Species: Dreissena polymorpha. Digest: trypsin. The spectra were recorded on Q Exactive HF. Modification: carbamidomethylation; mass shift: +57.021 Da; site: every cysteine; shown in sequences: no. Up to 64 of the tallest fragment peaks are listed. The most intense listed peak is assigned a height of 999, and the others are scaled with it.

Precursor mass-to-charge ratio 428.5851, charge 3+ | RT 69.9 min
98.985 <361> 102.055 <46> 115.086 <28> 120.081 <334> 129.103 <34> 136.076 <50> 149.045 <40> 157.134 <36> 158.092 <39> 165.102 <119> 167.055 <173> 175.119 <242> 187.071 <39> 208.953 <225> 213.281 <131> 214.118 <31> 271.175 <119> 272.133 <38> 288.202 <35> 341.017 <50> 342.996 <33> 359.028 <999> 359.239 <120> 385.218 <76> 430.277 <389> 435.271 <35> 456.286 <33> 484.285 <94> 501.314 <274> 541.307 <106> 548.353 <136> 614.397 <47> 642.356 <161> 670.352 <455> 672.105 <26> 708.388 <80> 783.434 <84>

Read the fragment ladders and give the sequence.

A precursor at m/z 428.5851 with charge 3+ means a neutral mass of 1282.733 Da.

y ions in order from the C-terminus, measured from water plus a proton (19.018):
y1 175.119: +156.101 = R
y2 288.202: +113.083 = L/I
y3 359.239: +71.037 = A
y4 430.277: +71.038 = A
y5 501.314: +71.037 = A
y6 614.397: +113.083 = L/I
The whole peptide (MH+) lies 669.34 above the last y ion, matching an unassigned stretch

b series, N-terminal residue first, counted from a proton (1.007):
b2 272.133: +271.126 = a gap that could be D + R
b3 385.218: +113.085 = L/I
b4 484.285: +99.067 = V
b5 541.307: +57.022 = G
b6 670.352: +129.045 = E
b7 783.434: +113.082 = L/I

Reading, N- to C-terminus: <271.126>LVGELAAALR (unresolved stretches are given as masses). L stands for leucine or isoleucine, which have the same mass.

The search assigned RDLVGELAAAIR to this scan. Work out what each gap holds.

RD accounts for the 271.126 gap (calc. 271.128).
Its calculated mass is 1282.736 Da, and the precursor gives 1282.733.

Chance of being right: 99%
What each peak is:
Imm-E	102.06
y1-NH3	158.09
y1	175.12
internal AAA	214.12
y2-NH3	271.18
b2	272.13
y2	288.20
y3	359.24
b3	385.22
y4	430.28
b4	484.29
y5	501.31
b5	541.31
y6	614.40
a6	642.36
b6	670.35
b7	783.43